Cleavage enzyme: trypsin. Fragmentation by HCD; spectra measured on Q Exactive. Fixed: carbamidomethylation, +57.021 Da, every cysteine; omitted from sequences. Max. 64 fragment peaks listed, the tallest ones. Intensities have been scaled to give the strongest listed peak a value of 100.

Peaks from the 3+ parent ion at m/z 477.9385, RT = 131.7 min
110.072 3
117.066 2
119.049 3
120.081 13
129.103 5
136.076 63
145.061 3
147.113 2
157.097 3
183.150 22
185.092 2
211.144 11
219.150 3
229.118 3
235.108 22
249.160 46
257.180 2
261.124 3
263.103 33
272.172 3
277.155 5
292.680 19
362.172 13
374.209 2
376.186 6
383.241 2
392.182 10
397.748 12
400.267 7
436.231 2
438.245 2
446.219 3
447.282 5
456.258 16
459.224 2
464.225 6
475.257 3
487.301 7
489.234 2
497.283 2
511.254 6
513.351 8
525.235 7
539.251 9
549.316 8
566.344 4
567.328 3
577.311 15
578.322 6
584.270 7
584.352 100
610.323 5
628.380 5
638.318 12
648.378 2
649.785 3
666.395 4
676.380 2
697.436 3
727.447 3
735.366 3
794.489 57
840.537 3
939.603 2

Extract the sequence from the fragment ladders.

The precursor ion (m/z 477.9385, charge 3+) has a neutral mass of 1430.794 Da.

Reading from the C-terminal end, the y series starts at water plus a proton (19.018):
y1 147.113: +128.095 = K
y3 400.267: +253.154 = perhaps P + R (order unknown)
y4 487.301: +87.034 = S
y5 584.352: +97.051 = P
y6 697.436: +113.084 = L/I
y7 794.489: +97.053 = P
MH+ - last y ion: 637.31 = a gap that this step does not resolve

From a start of one proton (1.007), the b ions read from the N-terminal end:
b2 277.155: +276.148 = perhaps L/I + Y (order unknown)
b3 392.182: +115.027 = D
b4 539.251: +147.069 = F
b5 638.318: +99.067 = V
b6 735.366: +97.048 = P

So far the sequence reads (276.148 Da)DFVPLPS(253.154 Da)K, with masses in place of the unread parts. L = Leu or Ile.

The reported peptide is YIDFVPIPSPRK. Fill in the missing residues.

276.148: YI, 276.147 by calculation
253.154: PR, 253.154 by calculation
Its calculated mass is 1430.792 Da, and the precursor gives 1430.794.

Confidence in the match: 0.99
Peak identities:
| m/z | ion |
|---|---|
| 120.08 | imm F |
| 129.10 | y1-H2O |
| 136.08 | imm Y |
| 147.11 | y1 |
| 157.10 | int PS-CO |
| 183.15 | int PI-CO |
| 185.09 | int PS |
| 211.14 | int PI |
| 229.12 | int ID |
| 235.11 | int DF-CO |
| 249.16 | a2 |
| 263.10 | int DF |
| 277.16 | b2 |
| 292.68 | y5++ |
| 362.17 | int DFV |
| 376.19 | int IDF |
| 383.24 | y3-NH3 |
| 392.18 | b3 |
| 397.75 | y7++ |
| 400.27 | y3 |
| 438.25 | int PSPR |
| 447.28 | y8++ |
| 459.22 | int DFVP |
| 475.26 | int IDFV |
| 487.30 | y4 |
| 511.25 | a4 |
| 539.25 | b4 |
| 566.34 | y5-H2O |
| 567.33 | y5-NH3 |
| 584.35 | y5 |
| 610.32 | a5 |
| 638.32 | b5 |
| 697.44 | y6 |
| 735.37 | b6 |
| 794.49 | y7 |
Another precursor seems to contribute: RGYSLVSGGTDTHLVLVDLRPK (5+, m/z 477.47): b4 464.23, y4 513.35, b5 577.31, y5 628.38, b6 676.38, y6 727.45, y7 840.54, y8 939.60